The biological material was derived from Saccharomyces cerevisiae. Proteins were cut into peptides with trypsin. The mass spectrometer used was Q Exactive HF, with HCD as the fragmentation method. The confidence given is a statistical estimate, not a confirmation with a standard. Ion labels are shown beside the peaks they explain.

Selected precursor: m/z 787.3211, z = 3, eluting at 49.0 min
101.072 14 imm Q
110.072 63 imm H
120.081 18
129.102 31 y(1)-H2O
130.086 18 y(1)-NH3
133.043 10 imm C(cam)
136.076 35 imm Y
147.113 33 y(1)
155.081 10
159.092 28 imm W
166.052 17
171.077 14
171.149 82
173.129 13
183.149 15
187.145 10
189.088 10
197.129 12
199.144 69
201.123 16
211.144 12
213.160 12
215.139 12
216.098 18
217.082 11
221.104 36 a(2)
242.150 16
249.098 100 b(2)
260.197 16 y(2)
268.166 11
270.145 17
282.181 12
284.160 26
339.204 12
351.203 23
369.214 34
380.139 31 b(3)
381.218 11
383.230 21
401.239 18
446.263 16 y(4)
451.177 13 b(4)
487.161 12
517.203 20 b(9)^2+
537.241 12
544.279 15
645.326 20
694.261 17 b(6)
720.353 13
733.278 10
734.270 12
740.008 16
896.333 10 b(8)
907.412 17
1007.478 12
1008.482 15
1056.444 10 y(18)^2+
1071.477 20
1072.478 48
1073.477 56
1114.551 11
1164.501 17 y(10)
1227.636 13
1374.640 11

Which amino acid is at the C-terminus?
It is lysine (K).

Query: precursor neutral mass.
2358.941 Da, the result of (m/z minus 1.00728) times 3.

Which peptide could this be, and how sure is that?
{"[-17.0265]-QHMANEMAHYAADC[+57.0215]WDGELK": "99%"}

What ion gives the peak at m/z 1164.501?
That's y(10) at m/z 1164.501, in other words the last 10 residues (AADCWDGELK), charge 1+.